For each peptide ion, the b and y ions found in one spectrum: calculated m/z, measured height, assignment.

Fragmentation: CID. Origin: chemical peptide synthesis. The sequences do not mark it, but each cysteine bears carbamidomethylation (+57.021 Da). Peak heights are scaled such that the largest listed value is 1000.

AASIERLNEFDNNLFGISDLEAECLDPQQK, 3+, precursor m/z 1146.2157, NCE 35
[500.283,440] "y4"
[615.310,190] "y5"
[628.341,20] "b6"
[728.394,60] "y6"
[737.850,30] "b13(2+)"
[741.425,50] "b7"
[766.849,40] "y13(2+)"
[794.392,100] "b14(2+)"
[823.391,10] "y14(2+)"
[851.901,50] "y15(2+)"
[855.468,60] "b8"
[867.926,30] "b15(2+)"
[888.424,310] "y7"
[896.437,80] "b16(2+)"
[925.435,100] "y16(2+)"
[952.979,190] "b17(2+)"
[981.977,70] "y17(2+)"
[984.511,100] "b9"
[996.495,70] "b18(2+)"
[1017.467,210] "y8"
[1038.999,20] "y18(2+)"
[1054.008,50] "b19(2+)"
[1088.504,280] "y9"
[1096.020,20] "y19(2+)"
[1110.550,120] "b20(2+)"
[1131.579,80] "b10"
[1175.072,20] "b21(2+)"
[1210.590,120] "b22(2+)"
[1217.547,170] "y10"
[1227.068,50] "y21(2+)"
[1246.606,60] "b11"
[1275.111,210] "b23(2+)"
[1291.589,30] "y22(2+)"
[1330.631,60] "y11"
[1348.611,20] "y23(2+)"
[1355.127,70] "b24(2+)"
[1360.649,40] "b12"
[1411.669,240] "b25(2+)"
[1445.658,70] "y12"
[1469.182,1000] "b26(2+)"
[1474.692,40] "b13"
[1517.709,20] "b27(2+)"
[1532.690,290] "y13"
[1581.738,30] "b28(2+)"
[1587.776,90] "b14"
[1645.774,120] "y14"
[1647.783,20] "y28(2+)"
[1702.795,80] "y15"
[1734.845,70] "b15"
[1791.866,20] "b16"
[1849.864,20] "y16"
[1904.950,60] "b17"
[1991.982,20] "b18"

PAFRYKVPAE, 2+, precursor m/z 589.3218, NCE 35
[169.097,30] "b2"
[219.098,40] "y2"
[316.150,440] "y3"
[415.219,80] "y4"
[431.750,40] "b7(2+)"
[472.267,40] "b4"
[480.277,100] "b8(2+)"
[505.277,20] "y8(2+)"
[515.795,390] "b9(2+)"
[540.795,20] "y9(2+)"
[635.330,10] "b5"
[706.377,10] "y6"
[763.425,200] "b6"
[862.478,1000] "y7"
[1009.547,20] "y8"
[1030.583,20] "b9"

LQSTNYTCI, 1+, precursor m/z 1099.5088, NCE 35
[329.182,20] "b3"
[393.180,220] "y3"
[430.230,70] "b4"
[544.273,300] "b5"
[556.244,170] "y4"
[670.286,230] "y5"
[707.336,790] "b6"
[771.334,330] "y6"
[808.384,820] "b7"
[858.366,1000] "y7"
[968.414,930] "b8"
[986.425,80] "y8"

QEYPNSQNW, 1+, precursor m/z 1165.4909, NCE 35
[534.231,10] "y4"
[632.267,10] "b5"
[648.274,10] "y5"
[719.299,30] "b6"
[745.326,1000] "y6"
[847.358,70] "b7"
[908.390,610] "y7"
[961.401,110] "b8"

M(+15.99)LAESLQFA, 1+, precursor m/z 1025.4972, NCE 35
[332.164,20] "b3"
[461.206,80] "b4"
[548.238,40] "b5"
[565.298,30] "y5"
[661.323,230] "b6"
[694.341,50] "y6"
[765.378,80] "y7"
[789.381,780] "b7"
[936.450,1000] "b8"

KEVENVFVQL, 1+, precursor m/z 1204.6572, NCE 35
[357.213,10] "b3"
[486.256,50] "b4"
[600.299,40] "b5"
[699.367,320] "b6"
[719.409,20] "y6"
[846.436,280] "b7"
[945.504,1000] "b8"
[947.520,20] "y8"
[1073.563,570] "b9"

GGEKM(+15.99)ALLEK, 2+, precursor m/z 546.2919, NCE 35
[276.155,333] "y2"
[360.702,167] "y6(2+)"
[372.188,167] "b4"
[389.239,333] "y3"
[489.270,83] "y8(2+)"
[502.324,167] "y4"
[517.781,167] "y9(2+)"
[519.223,250] "b5"
[573.361,167] "y5"
[590.260,167] "b6"
[703.344,417] "b7"
[720.396,250] "y6"
[816.428,750] "b8"
[945.471,1000] "b9"

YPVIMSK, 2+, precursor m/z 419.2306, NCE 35
[147.113,20] "y1"
[234.145,50] "y2"
[261.123,190] "b2"
[289.173,20] "y5(2+)"
[337.699,1000] "y6(2+)"
[360.192,60] "b3"
[365.185,70] "y3"
[473.276,20] "b4"
[478.269,180] "y4"
[577.338,660] "y5"
[604.316,20] "b5"
[674.391,530] "y6"
[691.348,10] "b6"

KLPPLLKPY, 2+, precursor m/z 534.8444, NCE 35
[242.186,120] "b2"
[279.134,110] "y2"
[365.729,30] "y6(2+)"
[407.229,10] "y3"
[414.255,1000] "y7(2+)"
[444.307,10] "b8(2+)"
[470.797,60] "y8(2+)"
[549.376,30] "b5"
[662.460,20] "b6"
[730.450,80] "y6"
[790.555,130] "b7"
[827.503,720] "y7"
[940.587,110] "y8"

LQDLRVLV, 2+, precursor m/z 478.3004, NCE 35
[231.170,50] "y2"
[242.150,260] "b2"
[243.674,30] "y4(2+)"
[330.239,10] "y3"
[357.177,80] "b3"
[363.219,150] "b6(2+)"
[419.761,1000] "b7(2+)"
[421.758,90] "y7(2+)"
[470.261,30] "b4"
[486.340,60] "y4"
[599.424,100] "y5"
[626.362,70] "b5"
[714.451,810] "y6"
[725.430,200] "b6"
[838.515,140] "b7"
[842.509,30] "y7"

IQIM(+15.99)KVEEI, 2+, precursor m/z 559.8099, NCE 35
[242.150,330] "b2"
[261.145,70] "y2"
[355.234,90] "b3"
[390.187,60] "y3"
[429.741,60] "b7(2+)"
[439.239,40] "y7(2+)"
[489.255,20] "y4"
[494.263,1000] "b8(2+)"
[502.269,140] "b4"
[503.268,140] "y8(2+)"
[617.350,90] "y5"
[630.364,60] "b5"
[729.433,190] "b6"
[764.386,180] "y6"
[858.475,350] "b7"
[877.470,690] "y7"
[987.518,240] "b8"
[1005.529,20] "y8"